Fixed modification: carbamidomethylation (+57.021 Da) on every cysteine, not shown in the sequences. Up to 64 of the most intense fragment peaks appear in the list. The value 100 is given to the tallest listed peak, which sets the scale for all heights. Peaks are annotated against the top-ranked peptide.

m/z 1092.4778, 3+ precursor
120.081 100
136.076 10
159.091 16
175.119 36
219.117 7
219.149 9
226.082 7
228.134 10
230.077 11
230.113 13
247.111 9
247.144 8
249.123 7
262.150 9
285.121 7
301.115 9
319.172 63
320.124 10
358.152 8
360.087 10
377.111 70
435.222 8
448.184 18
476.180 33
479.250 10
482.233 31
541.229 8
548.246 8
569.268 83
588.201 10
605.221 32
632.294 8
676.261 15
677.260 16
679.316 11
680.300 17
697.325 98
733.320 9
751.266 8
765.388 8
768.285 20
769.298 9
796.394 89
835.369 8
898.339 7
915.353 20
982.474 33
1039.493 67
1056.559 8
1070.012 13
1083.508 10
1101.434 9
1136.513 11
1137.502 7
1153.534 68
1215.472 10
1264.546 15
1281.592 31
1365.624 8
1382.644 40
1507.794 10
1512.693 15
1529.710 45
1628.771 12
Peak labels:
120.08 → F immonium
136.08 → Y immonium
159.09 → W immonium
175.12 → y1
219.12 → int(M[Oxidation]V-28)
219.15 → int(FV-28)
228.13 → int(NL)
230.08 → b2
230.11 → int(TQ)
247.11 → int(M[Oxidation]V)
247.14 → int(FV)
249.12 → int(FT)
262.15 → y2
301.12 → int(GEN)
319.17 → y3
320.12 → int(DGF)
358.15 → int(NGW)
360.09 → b3-17
377.11 → b3
448.18 → a4
476.18 → b4
482.23 → y4
569.27 → y5
588.20 → b5-17
605.22 → b5
632.29 → y11-18^2
679.32 → y6-18
680.30 → y6-17
697.33 → y6
751.27 → b6-17
768.29 → b6
796.39 → y7
915.35 → b7
982.47 → y8
1039.49 → y9
1136.51 → y10-17
1153.53 → y10
1264.55 → b11-64
1281.59 → y11
1365.62 → y12-17
1382.64 → y12
1512.69 → y13-17
1529.71 → y13
1628.77 → y14
Proposed sequence: NDM[Oxidation]VEYFGENLDGFVFTQNGWVQSYGSR (fairly confident)
PTMs: oxidation on M3; Molecular formula: C146H203N37O48S; Error: -5.7 ppm; Share of listed intensity explained: 87%; Precursor neutral mass: 3274.412 Da; Order not shown by the fragments: N1-D2, G8-F14

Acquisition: The sample was digested using trypsin. Fragmentation was carried out by HCD, with Q Exactive as the instrument.